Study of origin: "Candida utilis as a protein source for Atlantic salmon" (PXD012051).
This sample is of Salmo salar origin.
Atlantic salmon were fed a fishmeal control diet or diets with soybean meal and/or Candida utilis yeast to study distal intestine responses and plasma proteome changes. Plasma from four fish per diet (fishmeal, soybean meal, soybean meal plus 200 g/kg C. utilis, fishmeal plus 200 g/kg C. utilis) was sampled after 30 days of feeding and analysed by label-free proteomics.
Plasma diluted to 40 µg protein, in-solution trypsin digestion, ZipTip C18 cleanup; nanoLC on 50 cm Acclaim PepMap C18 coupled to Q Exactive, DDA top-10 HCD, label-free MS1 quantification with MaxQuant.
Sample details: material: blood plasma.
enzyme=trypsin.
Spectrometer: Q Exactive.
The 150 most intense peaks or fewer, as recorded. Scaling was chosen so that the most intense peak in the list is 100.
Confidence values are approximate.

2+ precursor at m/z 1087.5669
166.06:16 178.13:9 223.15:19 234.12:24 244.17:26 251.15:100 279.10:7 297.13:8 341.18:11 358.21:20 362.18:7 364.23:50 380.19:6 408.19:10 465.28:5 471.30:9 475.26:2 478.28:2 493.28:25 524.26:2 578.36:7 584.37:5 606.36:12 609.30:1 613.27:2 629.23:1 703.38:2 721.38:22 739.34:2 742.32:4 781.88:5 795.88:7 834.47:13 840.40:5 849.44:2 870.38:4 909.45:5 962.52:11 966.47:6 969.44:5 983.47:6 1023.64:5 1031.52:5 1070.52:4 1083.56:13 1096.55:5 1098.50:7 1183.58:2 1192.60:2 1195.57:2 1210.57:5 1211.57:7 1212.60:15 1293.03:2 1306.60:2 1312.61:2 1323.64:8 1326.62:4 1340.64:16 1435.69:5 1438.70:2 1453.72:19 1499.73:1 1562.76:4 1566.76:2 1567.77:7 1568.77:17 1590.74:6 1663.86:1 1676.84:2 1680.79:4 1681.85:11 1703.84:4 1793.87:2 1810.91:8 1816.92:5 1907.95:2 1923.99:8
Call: LHLELDLQETTC[Carbamidomethyl]HIINPK (high, 99%)
Modified residues: carbamidomethylation on C12 | Monoisotopic mass: 2173.1201 Da | Error: -0.4 ppm | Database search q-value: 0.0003 | Protein match: Alpha-2-HS-glycoprotein 1 (ahsg1, A0A1S3KKE9) | Location: 81-98 | Species: Salmo salar | Precursor neutral mass: 2173.119 Da | Stretches of unproven order: L1-H2, T11-H13, P17-K18
Fragment matches: 223.15: a2 | 244.17: y2 | 251.15: b2 | 341.18: y3-17 | 358.21: y3 | 362.18: HLE-18 internal | 364.23: b3 | 380.19: HLE internal | 465.28: a4 | 475.26: b4-18 | 478.28: HIIN internal | 493.28: b4 | 524.26: C[Carbamidomethyl]HII internal | 578.36: a5 | 584.37: y5 | 606.36: b5 | 703.38: b6-18 | 721.38: b6 | 795.88: b13^2 | 834.47: b7 | 962.52: b8 | 1083.56: y9 | 1192.60: b10 | 1195.57: y10-17 | 1212.60: y10 | 1323.64: y11-17 | 1340.64: y11 | 1435.69: b12-18 | 1562.76: a13 | 1568.77: y13 | 1590.74: b13 | 1681.85: y14 | 1703.84: b14 | 1793.87: y15-17 | 1810.91: y15 | 1816.92: b15 | 1923.99: y16